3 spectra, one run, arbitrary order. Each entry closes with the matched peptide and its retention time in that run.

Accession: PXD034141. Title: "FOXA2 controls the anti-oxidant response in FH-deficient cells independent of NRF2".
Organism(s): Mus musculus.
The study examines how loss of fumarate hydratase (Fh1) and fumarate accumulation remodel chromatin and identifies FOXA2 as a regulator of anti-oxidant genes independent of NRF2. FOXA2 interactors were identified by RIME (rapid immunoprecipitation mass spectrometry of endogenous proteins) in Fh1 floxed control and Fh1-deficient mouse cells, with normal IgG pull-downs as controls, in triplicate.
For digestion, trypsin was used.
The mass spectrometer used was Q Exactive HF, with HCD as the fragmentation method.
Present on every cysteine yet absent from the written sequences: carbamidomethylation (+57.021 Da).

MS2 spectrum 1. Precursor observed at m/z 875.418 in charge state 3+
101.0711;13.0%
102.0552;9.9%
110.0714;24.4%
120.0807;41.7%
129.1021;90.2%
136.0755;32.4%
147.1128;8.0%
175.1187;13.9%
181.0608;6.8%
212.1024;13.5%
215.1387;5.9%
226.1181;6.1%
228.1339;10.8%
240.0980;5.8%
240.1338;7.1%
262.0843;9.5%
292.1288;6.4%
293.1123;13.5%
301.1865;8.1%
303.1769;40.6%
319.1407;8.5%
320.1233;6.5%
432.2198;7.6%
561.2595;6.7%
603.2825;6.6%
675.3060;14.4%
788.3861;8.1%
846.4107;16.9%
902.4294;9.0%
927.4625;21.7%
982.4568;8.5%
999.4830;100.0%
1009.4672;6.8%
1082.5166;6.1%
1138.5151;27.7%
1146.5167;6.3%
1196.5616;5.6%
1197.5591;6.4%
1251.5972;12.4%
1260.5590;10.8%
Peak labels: 101.0711 [Q immonium] | 102.0552 [E immonium] | 120.0807 [F immonium] | 136.0755 [Y immonium] | 175.1187 [y1] | 212.1024 [internal PN] | 228.1339 [internal LN] | 240.1338 [b2-H2O] | 262.0843 [internal NM[Oxidation]] | 293.1123 [internal YE] | 303.1769 [y2] | 432.2198 [y3] | 561.2595 [y4] | 675.3060 [y5] | 788.3861 [y6] | 846.4107 [b7] | 902.4294 [y7] | 982.4568 [y8-NH3] | 999.4830 [y8] | 1009.4672 [b8] | 1082.5166 [y9-CH4SO] | 1138.5151 [b9] | 1146.5167 [y9] | 1196.5616 [y10-CH4SO] | 1197.5591 [y10-CH4SO M+1] | 1251.5972 [b10] | 1260.5590 [y10]
Peptide matches:
* KEQQNAFYEILNM[Oxidation]PNLNEEQR - firm
RT: 60.3 min

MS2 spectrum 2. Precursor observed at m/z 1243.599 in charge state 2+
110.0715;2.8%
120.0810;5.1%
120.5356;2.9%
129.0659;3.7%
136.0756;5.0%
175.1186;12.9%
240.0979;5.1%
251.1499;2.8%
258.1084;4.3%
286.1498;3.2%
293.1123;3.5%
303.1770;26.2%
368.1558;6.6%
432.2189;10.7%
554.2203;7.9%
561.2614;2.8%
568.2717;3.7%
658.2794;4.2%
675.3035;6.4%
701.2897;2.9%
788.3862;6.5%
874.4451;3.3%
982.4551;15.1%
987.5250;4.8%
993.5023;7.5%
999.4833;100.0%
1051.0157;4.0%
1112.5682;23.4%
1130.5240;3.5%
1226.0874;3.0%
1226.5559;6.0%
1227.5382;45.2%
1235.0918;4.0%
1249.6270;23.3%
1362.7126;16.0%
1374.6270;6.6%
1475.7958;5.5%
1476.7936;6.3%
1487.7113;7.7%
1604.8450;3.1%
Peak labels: 110.0715 [H immonium] | 120.0810 [F immonium] | 136.0756 [Y immonium] | 175.1186 [y1] | 240.0979 [b2-H2O] | 251.1499 [internal LH] | 258.1084 [b2] | 286.1498 [y2-NH3] | 293.1123 [internal YE] | 303.1770 [y2] | 368.1558 [b3-H2O] | 432.2189 [y3] | 554.2203 [b5-H2O] | 561.2614 [y4] | 568.2717 [internal PNLNE] | 658.2794 [y5-NH3] | 675.3035 [y5] | 701.2897 [b6-H2O] | 788.3862 [y6] | 982.4551 [y8-NH3] | 993.5023 [y16^2] | 999.4833 [y8] | 1051.0157 [y17^2] | 1112.5682 [y9] | 1235.0918 [precursor-NH3^2] | 1249.6270 [y10] | 1362.7126 [y11] | 1374.6270 [b11] | 1475.7958 [y12] | 1476.7936 [y12 M+1] | 1487.7113 [b12] | 1604.8450 [y13]
Peptide matches:
* EQQN[Deamidated]AFYEILHLPNLNEEQR - firm
RT: 78.3 min

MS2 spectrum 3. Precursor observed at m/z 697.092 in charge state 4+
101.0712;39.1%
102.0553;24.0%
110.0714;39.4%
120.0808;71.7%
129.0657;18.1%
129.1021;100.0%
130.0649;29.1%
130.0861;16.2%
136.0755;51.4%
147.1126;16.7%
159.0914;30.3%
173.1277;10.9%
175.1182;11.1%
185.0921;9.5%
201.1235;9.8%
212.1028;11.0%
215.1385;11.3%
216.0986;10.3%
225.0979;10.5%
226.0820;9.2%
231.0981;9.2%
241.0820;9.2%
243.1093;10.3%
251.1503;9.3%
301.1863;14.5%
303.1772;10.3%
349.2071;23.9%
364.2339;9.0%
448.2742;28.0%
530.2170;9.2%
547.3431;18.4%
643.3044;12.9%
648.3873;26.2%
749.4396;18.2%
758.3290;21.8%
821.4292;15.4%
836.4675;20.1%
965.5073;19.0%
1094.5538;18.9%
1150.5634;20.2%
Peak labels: 101.0712 [Q immonium] | 102.0553 [E immonium] | 129.1021 [y1-H2O] | 130.0861 [y1-NH3] | 136.0755 [Y immonium] | 147.1126 [y1] | 159.0914 [W immonium] | 349.2071 [y3] | 448.2742 [y4] | 530.2170 [b4] | 547.3431 [y5] | 643.3044 [b5] | 648.3873 [y6] | 749.4396 [y7] | 758.3290 [b6] | 836.4675 [y8] | 965.5073 [y9] | 1094.5538 [y10]
Peptide matches:
* N[Deamidated]REELDKYWSQQIEESTTVVTTK - good
RT: 64.0 min